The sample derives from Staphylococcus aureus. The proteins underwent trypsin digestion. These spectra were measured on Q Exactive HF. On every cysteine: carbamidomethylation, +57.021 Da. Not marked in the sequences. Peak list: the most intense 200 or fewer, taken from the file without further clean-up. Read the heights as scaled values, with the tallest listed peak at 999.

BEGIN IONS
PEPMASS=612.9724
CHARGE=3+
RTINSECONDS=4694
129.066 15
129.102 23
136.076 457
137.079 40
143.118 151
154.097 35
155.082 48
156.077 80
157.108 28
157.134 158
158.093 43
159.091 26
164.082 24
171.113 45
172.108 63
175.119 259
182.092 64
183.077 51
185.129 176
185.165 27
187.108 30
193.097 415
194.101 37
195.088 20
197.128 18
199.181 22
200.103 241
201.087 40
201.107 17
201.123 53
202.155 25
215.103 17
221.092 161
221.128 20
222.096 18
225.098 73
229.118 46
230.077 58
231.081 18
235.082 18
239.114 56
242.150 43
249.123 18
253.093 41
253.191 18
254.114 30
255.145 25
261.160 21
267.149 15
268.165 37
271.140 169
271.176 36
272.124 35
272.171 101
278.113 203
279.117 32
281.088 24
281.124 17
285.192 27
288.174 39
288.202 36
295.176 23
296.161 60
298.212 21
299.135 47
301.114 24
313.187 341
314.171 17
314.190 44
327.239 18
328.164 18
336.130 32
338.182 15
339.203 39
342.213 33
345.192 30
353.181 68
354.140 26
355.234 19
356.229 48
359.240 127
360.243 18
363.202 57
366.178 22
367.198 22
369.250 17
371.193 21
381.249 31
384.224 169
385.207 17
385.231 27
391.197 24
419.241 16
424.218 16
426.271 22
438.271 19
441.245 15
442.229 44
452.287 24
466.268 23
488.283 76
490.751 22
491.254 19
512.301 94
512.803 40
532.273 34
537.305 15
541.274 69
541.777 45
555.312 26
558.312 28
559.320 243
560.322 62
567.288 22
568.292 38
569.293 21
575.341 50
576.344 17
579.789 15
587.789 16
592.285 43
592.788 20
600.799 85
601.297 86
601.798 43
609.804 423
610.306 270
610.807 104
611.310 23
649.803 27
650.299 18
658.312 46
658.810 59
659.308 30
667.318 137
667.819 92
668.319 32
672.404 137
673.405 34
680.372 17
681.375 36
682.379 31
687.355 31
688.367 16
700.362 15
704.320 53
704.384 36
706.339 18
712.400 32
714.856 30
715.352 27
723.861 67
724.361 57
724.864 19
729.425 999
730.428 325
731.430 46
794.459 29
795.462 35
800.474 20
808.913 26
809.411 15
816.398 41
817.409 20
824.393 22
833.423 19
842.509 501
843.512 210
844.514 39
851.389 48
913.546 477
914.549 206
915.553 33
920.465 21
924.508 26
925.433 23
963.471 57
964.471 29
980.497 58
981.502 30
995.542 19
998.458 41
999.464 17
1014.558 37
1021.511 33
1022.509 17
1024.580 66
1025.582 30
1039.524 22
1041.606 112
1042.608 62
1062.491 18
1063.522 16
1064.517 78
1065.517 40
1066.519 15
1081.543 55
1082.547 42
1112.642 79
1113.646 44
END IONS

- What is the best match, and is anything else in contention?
  GYGIIN(deam)HTFEEFRPR
How sure: 0.99

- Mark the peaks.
  imm. Y (136.076), imm. Y isotope (137.079), y1-H2O (157.108), y1-NH3 (158.093), y1 (175.119), a2 (193.097), a2 isotope (194.101), b2 (221.092), b2 isotope (222.096), y2-NH3 (255.145), y2 (272.171), b3 (278.113), b3 isotope (279.117), y4^2 (288.174), int N(deam)HT-H2O (336.130), int N(deam)HT (354.140), a4 (363.202), int IN(deam)H (366.178), b4 (391.197), y7^2 (490.751), y7^2 isotope (491.254), y8-H2O^2 (532.273), y8^2 (541.274), y8^2 isotope (541.777), y4-NH3 (558.312), y4 (575.341), y4 isotope (576.344), y9-H2O^2 (600.799), b6-H2O (601.297), y9^2 (609.804), y9^2 isotope (610.306), y9^2 2nd isotope (610.807), y9^2 3rd isotope (611.310), y10-H2O^2 (658.312), y10-NH3^2 (658.810), y10-NH3^2 isotope (659.308), y10^2 (667.318), y10^2 isotope (667.819), y10^2 2nd isotope (668.319), y5-NH3 (687.355), y5 (704.384), y11-H2O^2 (714.856), y11-H2O^2 isotope (715.352), y11^2 (723.861), y11^2 isotope (724.361), y11^2 2nd isotope (724.864), y13^2 (808.913), y13^2 isotope (809.411), y6-NH3 (816.398), y6 (833.423), y7-NH3 (963.471), y7-NH3 isotope (964.471), y7 (980.497), y7 isotope (981.502), y8-H2O (1063.522), y8-NH3 (1064.517), y8-NH3 isotope (1065.517), y8-NH3 2nd isotope (1066.519), y8 (1081.543), y8 isotope (1082.547)

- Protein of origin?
  Large ribosomal subunit assembly factor BipA (typA, A0A6A9GV69), residues 464 to 478 (other genes whose proteins hold it: 3).

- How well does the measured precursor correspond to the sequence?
  By calculation the m/z is 612.9724, which means an error of -0.1 ppm.

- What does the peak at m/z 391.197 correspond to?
  That's b4 at m/z 391.197, in other words the first 4 residues (GYGI), charge 1+.

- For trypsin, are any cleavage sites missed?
  Missed cleavages: none.